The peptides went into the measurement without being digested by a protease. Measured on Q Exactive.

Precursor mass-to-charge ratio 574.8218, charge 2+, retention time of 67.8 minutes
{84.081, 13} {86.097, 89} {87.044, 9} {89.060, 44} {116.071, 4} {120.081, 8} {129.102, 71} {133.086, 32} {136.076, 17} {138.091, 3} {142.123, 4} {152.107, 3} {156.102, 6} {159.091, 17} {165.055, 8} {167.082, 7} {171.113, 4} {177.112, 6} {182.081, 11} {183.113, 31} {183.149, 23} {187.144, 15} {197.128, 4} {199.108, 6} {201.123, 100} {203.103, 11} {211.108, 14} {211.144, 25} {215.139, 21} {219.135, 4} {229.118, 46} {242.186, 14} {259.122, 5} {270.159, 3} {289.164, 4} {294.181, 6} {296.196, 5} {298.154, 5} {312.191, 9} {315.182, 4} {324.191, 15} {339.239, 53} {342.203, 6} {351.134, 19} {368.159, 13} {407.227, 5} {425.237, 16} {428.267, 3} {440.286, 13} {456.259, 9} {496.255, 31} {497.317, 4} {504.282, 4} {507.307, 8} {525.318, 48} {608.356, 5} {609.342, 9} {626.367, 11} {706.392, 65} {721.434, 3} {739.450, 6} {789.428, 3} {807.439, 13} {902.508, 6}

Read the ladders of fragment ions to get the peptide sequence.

Since the precursor at m/z 574.8218 has charge 2+, its neutral mass is 1147.629 Da.

y series, C-terminal residue first, counted from water plus a proton (19.018):
y1 182.081: +163.063 = Y
y2 368.159: +186.078 = W
y3 496.255: +128.096 = K
y4 609.342: +113.087 = L/I
y5 706.392: +97.050 = P
y6 807.439: +101.047 = T
From the last y ion to the intact peptide (MH+): 341.20 = a gap, left open

From the N-terminus, the b series, with one proton (1.007) as its origin:
b2 229.118: +228.111 = maybe D + L/I, or E + V, or M + P; order not shown
b3 342.203: +113.085 = L/I

So far the sequence reads <228.111>LTPLKWY, with masses in place of the unread parts. Read L as L or I.

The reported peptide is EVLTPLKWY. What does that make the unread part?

228.111 Da is EV, whose residues add up to 228.111.
The whole peptide comes to 1147.628 Da, against 1147.629 measured.

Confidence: 99%
Assignments:
y1	182.08
y2	368.16
y3	496.26
y4	609.34
y5	706.39
y6	807.44
b2	229.12
b3	342.20
y6-H2O	789.43
y7-H2O	902.51
b2-H2O	211.11
b3-H2O	324.19
b4-H2O	425.24
a2	201.12
int(TP-CO)	171.11
int(PL-CO)	183.15
int(LT-CO)	187.14
int(LT-H2O)	197.13
int(TP)	199.11
int(PL)	211.14
int(LT)	215.14
int(LK)	242.19
int(LTP-H2O)	294.18
int(LTP)	312.19
int(KW)	315.18
int(PLK)	339.24
int(LKW)	428.27
int(TPLK)	440.29
int(PLKW)	525.32
immonium K-NH3	84.08
immonium L/I	86.10
immonium Y	136.08
immonium W	159.09